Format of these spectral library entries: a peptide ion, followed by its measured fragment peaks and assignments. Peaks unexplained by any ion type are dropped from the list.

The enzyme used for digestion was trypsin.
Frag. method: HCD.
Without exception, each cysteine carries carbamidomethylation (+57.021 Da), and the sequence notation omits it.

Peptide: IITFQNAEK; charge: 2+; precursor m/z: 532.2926
74.061 28 = imm T
84.045 46 = imm E-18
84.081 41 = imm K-17
86.097 999 = imm L/I
101.071 61 = imm Q
102.055 30 = imm E
120.081 85 = imm F
129.102 48 = y1-18
130.087 41 = y1-17
147.113 55 = y1
186.087 13 = int(NA)
187.144 31 = int(IT-28)
197.129 20 = int(IT-18)
199.181 400 = a2
215.139 36 = int(IT)
221.128 48 = int(TF-28)
227.175 92 = b2
243.110 19 = int(QN)
249.123 21 = int(TF)
258.145 17 = y2-18
276.133 15 = int(FQ)
276.157 14 = y2
314.146 15 = int(QNA)
347.194 25 = y3
377.182 16 = int(TFQ)
461.236 56 = y4
571.285 15 = y5-18
572.268 29 = y5-17
589.294 44 = y5
736.363 59 = y6
837.410 251 = y7
950.499 26 = y8
Estimated confidence: 0.99